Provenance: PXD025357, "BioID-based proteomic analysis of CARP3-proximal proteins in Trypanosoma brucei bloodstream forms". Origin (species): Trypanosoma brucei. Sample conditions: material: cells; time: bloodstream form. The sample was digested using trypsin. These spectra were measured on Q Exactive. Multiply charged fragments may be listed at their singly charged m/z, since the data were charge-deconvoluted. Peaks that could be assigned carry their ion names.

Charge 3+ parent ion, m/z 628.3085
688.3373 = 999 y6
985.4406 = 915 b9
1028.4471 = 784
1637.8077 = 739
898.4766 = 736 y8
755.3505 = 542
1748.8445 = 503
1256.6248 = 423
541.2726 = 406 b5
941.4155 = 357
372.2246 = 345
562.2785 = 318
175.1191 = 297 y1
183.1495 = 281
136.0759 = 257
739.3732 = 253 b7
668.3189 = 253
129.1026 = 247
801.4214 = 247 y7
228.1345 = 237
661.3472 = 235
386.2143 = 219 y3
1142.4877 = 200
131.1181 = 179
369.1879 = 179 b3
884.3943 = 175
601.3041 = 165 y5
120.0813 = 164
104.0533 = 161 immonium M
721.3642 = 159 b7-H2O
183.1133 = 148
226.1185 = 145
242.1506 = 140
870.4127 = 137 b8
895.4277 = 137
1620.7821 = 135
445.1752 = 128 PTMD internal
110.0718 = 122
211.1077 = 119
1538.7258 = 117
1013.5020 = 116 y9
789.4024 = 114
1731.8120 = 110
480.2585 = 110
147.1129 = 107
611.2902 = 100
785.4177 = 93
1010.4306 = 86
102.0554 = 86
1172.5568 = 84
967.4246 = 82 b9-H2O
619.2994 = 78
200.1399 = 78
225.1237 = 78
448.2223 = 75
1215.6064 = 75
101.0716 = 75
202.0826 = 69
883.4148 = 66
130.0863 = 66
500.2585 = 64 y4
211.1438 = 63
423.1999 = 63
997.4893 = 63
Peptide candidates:
1) RPDTAPTMDPISTNPNR | 0.99
Bonds covered: 11 of 16
Stretches of unproven order: R1-D3, T4-A5, P6-T7, P15-N16